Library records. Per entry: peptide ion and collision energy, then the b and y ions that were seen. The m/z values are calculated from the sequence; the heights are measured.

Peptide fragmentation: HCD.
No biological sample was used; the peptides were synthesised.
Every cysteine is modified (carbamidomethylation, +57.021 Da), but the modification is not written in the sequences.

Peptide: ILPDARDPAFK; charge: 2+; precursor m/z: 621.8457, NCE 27
```
- 147.113 / 5 = y1
- 227.175 / 12 = b2
- 294.181 / 7 = y2
- 365.218 / 1 = y3
- 402.722 / 14 = y7++
- 439.255 / 1 = b4
- 462.271 / 47 = y4
- 475.259 / 1 = b9++
- 508.762 / 100 = y9++
- 548.793 / 1 = b10++
- 565.304 / 13 = y10++
- 577.298 / 1 = y5
- 666.393 / 1 = b6
- 733.399 / 1 = y6
- 781.420 / 40 = b7
- 804.436 / 9 = y7
- 919.463 / 2 = y8
- 949.510 / 5 = b9
- 1016.516 / 50 = y9
- 1096.579 / 5 = b10
- 1129.600 / 1 = y10
```

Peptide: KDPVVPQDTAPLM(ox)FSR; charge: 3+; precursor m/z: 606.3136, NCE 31
```
- 175.119 / 4 = y1
- 244.129 / 12 = b2
- 262.151 / 2 = y2
- 318.689 / 1 = b6++
- 335.173 / 2 = y5++
- 341.182 / 2 = b3
- 382.719 / 2 = b7++
- 383.699 / 64 = y6++
- 409.219 / 7 = y3
- 419.218 / 8 = y7++
- 440.250 / 9 = b4
- 490.756 / 9 = b9++
- 526.275 / 2 = b10++
- 539.319 / 81 = b5
- 556.255 / 12 = y4
- 591.285 / 1 = y10++
- 636.372 / 5 = b6
- 639.811 / 18 = y11++
- 669.339 / 10 = y5
- 689.345 / 1 = y12++
- 764.430 / 6 = b7
- 766.392 / 100 = y6
- 837.429 / 15 = y7
- 879.457 / 9 = b8
- 938.476 / 8 = y8
- 980.505 / 5 = b9
- 1051.542 / 9 = b10
- 1053.503 / 13 = y9
- 1181.562 / 2 = y10
```

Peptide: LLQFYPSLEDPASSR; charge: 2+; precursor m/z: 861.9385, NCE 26
```
- 175.119 / 1 = y1
- 227.175 / 6 = b2
- 262.151 / 1 = y2
- 349.183 / 1 = y3
- 355.234 / 20 = b3
- 420.220 / 1 = y4
- 502.302 / 10 = b4
- 517.273 / 21 = y5
- 529.759 / 8 = y10++
- 611.291 / 6 = y11++
- 632.300 / 4 = y6
- 665.366 / 10 = b5
- 748.854 / 2 = y13++
- 761.342 / 5 = y7
- 762.419 / 1 = b6
- 805.396 / 1 = y14++
- 849.451 / 1 = b7
- 874.427 / 2 = y8
- 961.458 / 4 = y9
- 1058.511 / 100 = y10
- 1091.577 / 1 = b9
- 1206.604 / 1 = b10
- 1221.575 / 22 = y11
- 1368.643 / 13 = y12
- 1496.702 / 2 = y13
```

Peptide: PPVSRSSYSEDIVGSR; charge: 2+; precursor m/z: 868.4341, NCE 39
```
- 175.119 / 54 = y1
- 195.113 / 19 = b2
- 294.181 / 9 = b3
- 319.172 / 15 = y3
- 418.241 / 11 = y4
- 531.325 / 100 = y5
- 603.275 / 62 = b11++
- 646.352 / 16 = y6
- 819.908 / 22 = y15++
- 862.427 / 16 = y8
- 1025.490 / 10 = y9
- 1090.516 / 15 = b10
- 1112.522 / 13 = y10
- 1199.554 / 42 = y11
- 1205.543 / 94 = b11
- 1318.627 / 11 = b12
```

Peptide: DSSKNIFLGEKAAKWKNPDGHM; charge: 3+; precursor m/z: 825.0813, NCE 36
```
- 203.066 / 19 = b2
- 287.117 / 69 = y2
- 344.139 / 64 = y3
- 418.193 / 20 = b4
- 459.166 / 10 = y4
- 532.236 / 48 = b5
- 556.218 / 100 = y5
- 627.806 / 9 = y11++
- 645.320 / 33 = b6
- 645.838 / 9 = b12++
- 670.261 / 51 = y6
- 681.357 / 6 = b13++
- 691.854 / 17 = y12++
- 784.886 / 26 = y14++
- 792.389 / 9 = b7
- 798.356 / 38 = y7
- 841.428 / 21 = y15++
- 902.491 / 6 = b16++
- 905.473 / 6 = b8
- 914.962 / 36 = y16++
- 971.504 / 16 = y17++
- 984.436 / 36 = y8
- 1028.525 / 24 = y18++
- 1091.537 / 6 = b10
- 1092.573 / 8 = y19++
- 1112.531 / 15 = y9
- 1183.568 / 16 = y10
- 1254.605 / 8 = y11
```

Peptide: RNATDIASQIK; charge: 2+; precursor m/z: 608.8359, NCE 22
```
- 147.113 / 67 = y1
- 260.197 / 36 = y2
- 371.696 / 23 = b7++
- 475.287 / 19 = y4
- 479.241 / 29 = b9++
- 535.783 / 21 = b10++
- 558.263 / 100 = b5
- 659.409 / 74 = y6
- 671.347 / 25 = b6
- 742.384 / 36 = b7
- 829.416 / 21 = b8
- 957.475 / 79 = b9
- 1070.559 / 78 = b10
```

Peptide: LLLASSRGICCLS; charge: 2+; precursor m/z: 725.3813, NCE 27
```
- 219.134 / 12 = y2
- 227.175 / 100 = b2
- 340.259 / 38 = b3
- 379.165 / 17 = y3
- 411.297 / 14 = b4
- 456.287 / 3 = b9++
- 498.329 / 3 = b5
- 520.237 / 1 = y9++
- 536.303 / 9 = b10++
- 539.195 / 24 = y4
- 555.755 / 3 = y10++
- 612.297 / 14 = y11++
- 616.318 / 27 = b11++
- 672.860 / 6 = b12++
- 709.301 / 1 = y6
- 741.462 / 12 = b7
- 798.483 / 5 = b8
- 865.402 / 8 = y7
- 911.567 / 53 = b9
- 952.434 / 23 = y8
- 1039.466 / 54 = y9
- 1071.598 / 32 = b10
- 1110.503 / 59 = y10
- 1223.587 / 60 = y11
- 1231.629 / 25 = b11
- 1336.671 / 3 = y12
```

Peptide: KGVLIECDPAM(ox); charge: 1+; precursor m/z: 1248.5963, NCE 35
```
- 166.053 / 8 = y1
- 186.124 / 3 = b2
- 237.090 / 6 = y2
- 285.192 / 14 = b3
- 334.143 / 51 = y3
- 398.276 / 42 = b4
- 449.170 / 9 = y4
- 511.360 / 47 = b5
- 609.201 / 4 = y5
- 640.403 / 28 = b6
- 738.243 / 2 = y6
- 800.433 / 16 = b7
- 851.327 / 2 = y7
- 915.460 / 100 = b8
- 964.411 / 1 = y8
- 1012.513 / 2 = b9
- 1083.550 / 8 = b10
```

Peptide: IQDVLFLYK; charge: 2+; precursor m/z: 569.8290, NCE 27
```
- 147.113 / 5 = y1
- 242.150 / 51 = b2
- 310.176 / 13 = y2
- 342.210 / 1 = y5++
- 357.177 / 16 = b3
- 391.744 / 1 = y6++
- 423.260 / 12 = y3
- 449.258 / 1 = y7++
- 456.245 / 5 = b4
- 513.287 / 14 = y8++
- 569.329 / 2 = b5
- 570.329 / 31 = y4
- 683.413 / 17 = y5
- 716.398 / 2 = b6
- 782.481 / 13 = y6
- 829.482 / 1 = b7
- 897.508 / 100 = y7
- 992.545 / 1 = b8
- 1025.567 / 22 = y8
```

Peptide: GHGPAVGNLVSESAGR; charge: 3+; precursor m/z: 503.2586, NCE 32
```
- 175.119 / 13 = y1
- 195.088 / 4 = b2
- 232.140 / 3 = y2
- 252.109 / 2 = b3
- 303.178 / 6 = y3
- 303.646 / 1 = y6++
- 345.670 / 4 = b8++
- 353.180 / 2 = y7++
- 390.210 / 23 = y4
- 402.212 / 7 = b9++
- 420.199 / 5 = b5
- 519.252 / 21 = y5
- 519.267 / 21 = b6
- 576.289 / 6 = b7
- 603.299 / 10 = b13++
- 606.284 / 100 = y6
- 690.332 / 38 = b8
- 705.353 / 36 = y7
- 803.416 / 29 = b9
- 818.437 / 2 = y8
- 902.484 / 2 = b10
- 989.501 / 1 = y10
- 989.516 / 1 = b11
```

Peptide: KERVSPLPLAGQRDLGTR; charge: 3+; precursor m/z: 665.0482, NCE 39
```
- 175.119 / 100 = y1
- 276.167 / 3 = y2
- 300.677 / 3 = b5++
- 333.188 / 6 = y3
- 349.203 / 15 = b6++
- 405.745 / 15 = b7++
- 414.246 / 11 = b3
- 446.272 / 58 = y4
- 454.272 / 12 = b8++
- 510.814 / 4 = b9++
- 561.299 / 9 = y5
- 592.331 / 10 = y11++
- 600.346 / 8 = b5
- 697.399 / 20 = b6
- 716.923 / 6 = b13++
- 740.915 / 17 = y14++
- 774.436 / 18 = b14++
- 790.449 / 11 = y15++
- 810.483 / 25 = b7
- 859.489 / 5 = b16++
```

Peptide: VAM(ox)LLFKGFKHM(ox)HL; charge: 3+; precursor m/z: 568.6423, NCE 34
```
- 132.102 / 41 = y1
- 171.113 / 95 = b2
- 269.161 / 100 = y2
- 318.148 / 55 = b3
- 416.196 / 25 = y3
- 431.232 / 7 = b4
- 443.224 / 14 = y7++
- 507.271 / 35 = y8++
- 512.288 / 17 = b9++
- 553.255 / 43 = y4
- 580.805 / 62 = y9++
- 637.347 / 72 = y10++
- 681.350 / 19 = y5
- 691.385 / 18 = b6
- 693.889 / 68 = y11++
- 767.407 / 31 = y12++
- 802.926 / 31 = y13++
- 876.501 / 8 = b8
- 885.440 / 57 = y7
- 1013.535 / 27 = y8
- 1160.603 / 28 = y9
- 1273.687 / 8 = y10
```